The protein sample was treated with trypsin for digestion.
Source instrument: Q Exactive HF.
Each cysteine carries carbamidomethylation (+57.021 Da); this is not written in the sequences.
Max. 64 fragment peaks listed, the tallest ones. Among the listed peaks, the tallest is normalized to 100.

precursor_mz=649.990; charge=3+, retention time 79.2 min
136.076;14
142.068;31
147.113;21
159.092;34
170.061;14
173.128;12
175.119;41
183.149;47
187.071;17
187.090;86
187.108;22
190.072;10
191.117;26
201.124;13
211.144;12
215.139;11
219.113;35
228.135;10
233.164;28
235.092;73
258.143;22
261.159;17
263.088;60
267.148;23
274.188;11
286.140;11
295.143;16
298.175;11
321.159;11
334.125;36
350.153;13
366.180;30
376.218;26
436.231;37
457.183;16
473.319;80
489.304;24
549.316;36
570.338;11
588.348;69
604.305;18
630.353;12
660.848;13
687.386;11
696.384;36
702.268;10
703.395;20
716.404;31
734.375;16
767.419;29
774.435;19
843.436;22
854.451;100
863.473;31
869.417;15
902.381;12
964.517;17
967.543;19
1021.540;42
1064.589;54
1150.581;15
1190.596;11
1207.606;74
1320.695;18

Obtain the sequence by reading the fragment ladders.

Converting the precursor at m/z 649.990 (3+) to neutral mass gives 1946.948 Da.

Reading the y ions from the C-terminus, with water plus a proton (19.018) as the start:
y1 175.119: +156.101 = R
y 473.319: +298.200 = an unassigned stretch
y 588.348: +115.029 = tentatively D
y 716.404: +128.056 = Q
y 863.473: +147.069 = F
y 964.517: +101.044 = T
y 1021.540: +57.023 = G
y 1150.581: +129.041 = E
y 1207.606: +57.025 = G
y 1320.695: +113.089 = L/I
From: last y ion; to: whole peptide (MH+); difference: 627.26 = an unassigned stretch

Stepping through the b ions from the N-terminus, beginning from a proton (1.007):
b2 263.088: +262.081 = possibly D + F, or D + M(+15.99), or M + M
b3 334.125: +71.037 = A

From b 334.125, y 1320.695 and the neutral mass: 294.14 = tentatively F + F

Sequence with mass gaps: [262.081]A[294.14]LGEGTFQ[115.029][298.200]R. L = Leu or Ile.

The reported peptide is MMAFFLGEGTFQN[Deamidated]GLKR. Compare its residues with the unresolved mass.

The gap of 262.081 is MM, calculated 262.081.
The gap of 294.14 is FF, calculated 294.137.
The gap of 115.029 is N[Deamidated], calculated 115.027.
The gap of 298.200 is GLK, calculated 298.200.
Calculated mass 1946.938 Da; observed 1946.948 Da.

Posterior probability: 0.99
Assigned peaks: 175.12 (y1), 235.09 (a2), 263.09 (b2), 286.14 (internal N[Deamidated]GL), 334.13 (b3), 350.15 (internal MAF), 366.18 (internal AFF), 473.32 (y4), 588.35 (y5), 604.31 (y11^2), 660.85 (y12^2), 716.40 (y6), 843.44 (y15^2), 863.47 (y7), 964.52 (y8), 1021.54 (y9), 1150.58 (y10), 1207.61 (y11), 1320.70 (y12)